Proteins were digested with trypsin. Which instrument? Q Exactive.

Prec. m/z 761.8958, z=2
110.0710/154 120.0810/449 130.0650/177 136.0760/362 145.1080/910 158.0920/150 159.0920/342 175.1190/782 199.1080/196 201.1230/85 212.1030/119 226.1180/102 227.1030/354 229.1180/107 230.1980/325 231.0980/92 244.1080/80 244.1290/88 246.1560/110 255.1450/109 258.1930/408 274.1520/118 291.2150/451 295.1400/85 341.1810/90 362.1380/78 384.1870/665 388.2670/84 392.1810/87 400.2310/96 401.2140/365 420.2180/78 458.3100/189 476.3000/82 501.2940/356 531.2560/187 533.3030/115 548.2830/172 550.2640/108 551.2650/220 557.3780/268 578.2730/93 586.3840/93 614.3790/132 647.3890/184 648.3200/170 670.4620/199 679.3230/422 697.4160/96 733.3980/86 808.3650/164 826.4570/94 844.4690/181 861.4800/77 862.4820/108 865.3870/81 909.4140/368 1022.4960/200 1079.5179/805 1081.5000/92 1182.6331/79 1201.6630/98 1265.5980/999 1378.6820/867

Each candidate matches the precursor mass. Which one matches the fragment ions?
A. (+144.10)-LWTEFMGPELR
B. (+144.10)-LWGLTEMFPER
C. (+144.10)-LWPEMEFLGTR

The answer is B, (+144.10)-LWGLTEMFPER. The counts of b and y ions that match are 4 for A, 13 for B and 4 for C.

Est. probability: 0.99
Fragment annotation: 175.1190 [y1], 401.2140 [y3], 548.2830 [y4], 679.3230 [y5], 808.3650 [y6], 909.4140 [y7], 1022.4960 [y8], 1079.5179 [y9], 1265.5980 [y10], 258.1930 [b1], 501.2940 [b3], 614.3790 [b4], 844.4690 [b6], 158.0920 [y1-NH3], 384.1870 [y3-NH3], 531.2560 [y4-NH3], 697.4160 [b5-H2O], 826.4570 [b6-H2O], 230.1980 [a1], 586.3840 [a4], 199.1080 [internal PE-CO], 227.1030 [internal PE], 231.0980 [internal TE], 244.1080 [internal WG], 362.1380 [internal TEM], 120.0810 [imm. F], 159.0920 [imm. W], 145.1080 [cleaved tag]